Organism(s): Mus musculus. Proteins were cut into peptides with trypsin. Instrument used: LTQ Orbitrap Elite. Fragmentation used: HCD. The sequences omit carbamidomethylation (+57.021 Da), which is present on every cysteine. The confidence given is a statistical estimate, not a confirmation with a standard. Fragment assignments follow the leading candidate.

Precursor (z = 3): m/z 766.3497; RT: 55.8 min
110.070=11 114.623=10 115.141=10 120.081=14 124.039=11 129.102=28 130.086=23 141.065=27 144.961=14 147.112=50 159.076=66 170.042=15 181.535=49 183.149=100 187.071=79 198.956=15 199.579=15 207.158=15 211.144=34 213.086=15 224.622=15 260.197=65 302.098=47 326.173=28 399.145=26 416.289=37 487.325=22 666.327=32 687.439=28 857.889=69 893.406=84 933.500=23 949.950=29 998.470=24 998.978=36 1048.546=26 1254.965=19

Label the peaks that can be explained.
147.112 [y1+], 260.197 [y2+], 416.289 [y4+], 487.325 [y5+], 687.439 [y7+], 933.500 [y9+], 1048.546 [y10+], 857.889 [y16++], 893.406 [y17++], 949.950 [y18++], 998.470 [y19++], 187.071 [b2+], 302.098 [b3+], 399.145 [b4+], 129.102 [y1-H2O+], 130.086 [y1-NH3+], 159.076 [a2+], 183.149 [int PL-CO], 211.144 [int PL], 213.086 [int DP], 326.173 [int DPL], 110.070 [imm. H], 998.978 [y19++ isotope]

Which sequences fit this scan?
GEDPLAGDQNDHDMDSIAGVLK
Posterior probability: 0.99